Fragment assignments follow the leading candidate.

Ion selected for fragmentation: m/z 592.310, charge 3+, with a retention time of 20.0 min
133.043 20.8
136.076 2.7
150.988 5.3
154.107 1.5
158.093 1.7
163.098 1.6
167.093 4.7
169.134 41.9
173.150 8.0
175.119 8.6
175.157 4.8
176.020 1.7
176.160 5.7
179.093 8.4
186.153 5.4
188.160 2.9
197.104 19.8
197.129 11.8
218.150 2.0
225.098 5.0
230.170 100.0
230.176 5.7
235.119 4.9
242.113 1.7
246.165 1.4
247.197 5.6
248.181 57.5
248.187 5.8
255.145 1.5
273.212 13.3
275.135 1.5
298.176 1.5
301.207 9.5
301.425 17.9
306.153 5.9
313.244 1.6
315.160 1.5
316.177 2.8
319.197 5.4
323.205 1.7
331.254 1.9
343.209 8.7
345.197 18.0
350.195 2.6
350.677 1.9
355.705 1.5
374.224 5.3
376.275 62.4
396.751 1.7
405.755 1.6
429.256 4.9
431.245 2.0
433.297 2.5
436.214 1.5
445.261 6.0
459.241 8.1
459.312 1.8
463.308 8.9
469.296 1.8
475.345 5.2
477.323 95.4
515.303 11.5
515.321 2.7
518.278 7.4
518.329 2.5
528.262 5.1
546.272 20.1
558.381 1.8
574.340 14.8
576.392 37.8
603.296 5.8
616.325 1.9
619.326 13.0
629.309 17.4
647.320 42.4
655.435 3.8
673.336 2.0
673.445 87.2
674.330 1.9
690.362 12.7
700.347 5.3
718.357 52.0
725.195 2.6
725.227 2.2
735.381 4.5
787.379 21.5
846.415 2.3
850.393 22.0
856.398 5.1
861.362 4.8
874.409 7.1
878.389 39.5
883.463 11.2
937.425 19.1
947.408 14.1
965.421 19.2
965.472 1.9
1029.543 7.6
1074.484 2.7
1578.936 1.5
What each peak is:
  133.043 imm. C(cam)
  169.134 int PV-CO
  197.104 int SH-CO
  197.129 int PV
  225.098 int SH
  230.170 whole tag
  235.119 int HP
  298.176 int PVT
  345.197 b1
  376.275 y1
  396.751 y5-H2O++
  405.755 y5++
  431.245 a2
  459.241 b2
  459.312 y2-H2O
  477.323 y2
  518.278 a3
  528.262 b3-H2O
  546.272 b3
  558.381 y3-H2O
  576.392 y3
  619.326 a4
  629.309 b4-H2O
  647.320 b4
  655.435 y4-H2O
  673.445 y4
  690.362 a5
  700.347 b5-H2O
  718.357 b5
  850.393 a6
  861.362 b6-NH3
  878.389 b6
  937.425 a7
  947.408 b7-H2O
  965.421 b7
Best match: (tmt)-DNSTAC(cam)SHPVTK(tmt)
Match confidence: very high
PTMs: a TMT 6/10/11-plex tag on the N-terminus, carbamidomethylation on C6 and a TMT 6/10/11-plex tag on K12 | From protein: C3H1-type domain-containing protein (Zc3h7a, Q3UBH9) | Residues: 588-599

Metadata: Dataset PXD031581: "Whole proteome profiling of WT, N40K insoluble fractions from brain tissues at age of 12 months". Organism(s): Mus musculus. The sample: run type: fraction series; material: hippocampus; time: 12 months of age; extract: RIPA-insoluble fraction (8 M urea, 2% SDS); tmt mix: wild type and N40K transgenic; fraction: 32. The digesting enzyme was trypsin. MS/MS on Q Exactive HF, fragmentation by HCD.